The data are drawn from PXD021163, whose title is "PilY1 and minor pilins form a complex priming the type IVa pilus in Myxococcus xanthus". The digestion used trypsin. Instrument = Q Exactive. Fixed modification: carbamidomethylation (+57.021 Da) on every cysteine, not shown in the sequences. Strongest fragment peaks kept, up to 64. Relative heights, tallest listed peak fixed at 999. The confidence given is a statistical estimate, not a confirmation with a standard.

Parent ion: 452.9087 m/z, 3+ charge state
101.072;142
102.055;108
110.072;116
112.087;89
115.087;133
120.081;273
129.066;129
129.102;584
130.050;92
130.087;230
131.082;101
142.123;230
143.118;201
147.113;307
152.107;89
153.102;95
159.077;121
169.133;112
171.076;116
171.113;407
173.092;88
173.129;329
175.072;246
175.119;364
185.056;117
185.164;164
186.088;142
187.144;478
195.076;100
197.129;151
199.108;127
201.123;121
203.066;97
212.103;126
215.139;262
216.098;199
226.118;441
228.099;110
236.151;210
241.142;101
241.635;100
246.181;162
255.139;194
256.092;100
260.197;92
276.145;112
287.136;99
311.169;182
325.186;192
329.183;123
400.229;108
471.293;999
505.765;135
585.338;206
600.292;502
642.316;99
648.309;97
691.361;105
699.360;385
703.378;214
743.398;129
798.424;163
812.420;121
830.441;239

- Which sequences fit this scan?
  LTNPTSGTNPQVK
Match confidence: 0.99
Could also be: none in contention

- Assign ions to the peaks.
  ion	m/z
y4	471.293
y1-H2O	129.102
a2	187.144
y1	147.113
b2	215.139
y8	830.441
y1-NH3	130.087
y4²⁺	236.151
y5	585.338
PQV internal	325.186
b3-H2O	311.169
y2	246.181
b2-H2O	197.129
immonium Q	101.072
y10-H2O²⁺	505.765
y7	743.398
b3	329.183
y8-H2O	812.420

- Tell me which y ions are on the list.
  y1, y2, y4, y5, y7 and y8.